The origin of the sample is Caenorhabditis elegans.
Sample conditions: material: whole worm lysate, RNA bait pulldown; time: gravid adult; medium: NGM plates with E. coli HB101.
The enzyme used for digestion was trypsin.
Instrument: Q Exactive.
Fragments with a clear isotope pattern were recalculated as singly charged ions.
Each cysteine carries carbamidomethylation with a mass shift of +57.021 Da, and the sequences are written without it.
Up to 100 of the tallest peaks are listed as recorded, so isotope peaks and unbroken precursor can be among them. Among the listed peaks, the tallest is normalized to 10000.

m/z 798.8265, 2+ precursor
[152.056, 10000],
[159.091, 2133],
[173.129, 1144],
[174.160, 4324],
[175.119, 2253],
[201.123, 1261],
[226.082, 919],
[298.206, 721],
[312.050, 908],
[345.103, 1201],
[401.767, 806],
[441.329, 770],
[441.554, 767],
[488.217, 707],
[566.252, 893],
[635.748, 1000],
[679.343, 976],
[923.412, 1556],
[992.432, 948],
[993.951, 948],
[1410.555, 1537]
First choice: WNEDEEDIFEDR (very likely)
Modifications: none
Formula: C68H93N17O28
Theoretical neutral mass: 1595.6376 Da
Mass error: +0.5 ppm
Intensity explained: 26%
Bond coverage: 5 of 11
Residues the ladder does not order: N2-E5, E6-D7, F9-D11
Explained peaks:
159.091 → immonium W
175.119 → y1
566.252 → y4
679.343 → y5
923.412 → y7
1410.555 → y11